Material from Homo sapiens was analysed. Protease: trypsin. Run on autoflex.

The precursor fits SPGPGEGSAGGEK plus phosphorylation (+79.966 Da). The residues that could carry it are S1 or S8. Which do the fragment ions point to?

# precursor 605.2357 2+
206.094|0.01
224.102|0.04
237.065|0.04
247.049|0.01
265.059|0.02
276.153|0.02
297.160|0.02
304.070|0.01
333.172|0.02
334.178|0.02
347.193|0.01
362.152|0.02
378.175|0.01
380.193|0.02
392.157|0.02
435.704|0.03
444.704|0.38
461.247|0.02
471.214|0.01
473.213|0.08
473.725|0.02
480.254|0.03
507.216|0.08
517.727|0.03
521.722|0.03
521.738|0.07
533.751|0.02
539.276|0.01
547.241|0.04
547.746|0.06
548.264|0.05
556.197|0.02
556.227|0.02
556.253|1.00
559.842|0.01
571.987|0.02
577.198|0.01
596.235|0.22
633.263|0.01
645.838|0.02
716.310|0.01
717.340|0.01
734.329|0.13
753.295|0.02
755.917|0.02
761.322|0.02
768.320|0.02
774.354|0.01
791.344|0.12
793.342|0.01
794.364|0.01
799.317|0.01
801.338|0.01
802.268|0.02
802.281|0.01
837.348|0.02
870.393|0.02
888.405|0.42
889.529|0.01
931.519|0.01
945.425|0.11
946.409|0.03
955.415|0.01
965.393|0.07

What is seen for y10++ at 444.704, y8 at 734.329 and y10 at 888.405 fits S1 and does not fit S8. It is on S1, making the peptide S[Phospho]PGPGEGSAGGEK.

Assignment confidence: near certain
Peak annotations: y2 276.153 | y3 333.172 | y6 548.264 | y8 734.329 | y9 791.344 | y10 888.405 | y10++ 444.704 | y11 945.425 | y11++ 473.213 | y12++ 521.738 | b2 265.059 | y8-H2O 716.310 | y10-H2O 870.393 | y10-H2O++ 435.704 | b2-H2O 247.049 | b3-H3PO4 224.102 | b3-H2O 304.070 | b5-H3PO4 378.175 | b6-H3PO4 507.216 | b9-H2O 802.281 | b12-H3PO4 965.393 | a2 237.065 | parent-H3PO4++ 556.253 | parent-H2O++ 596.235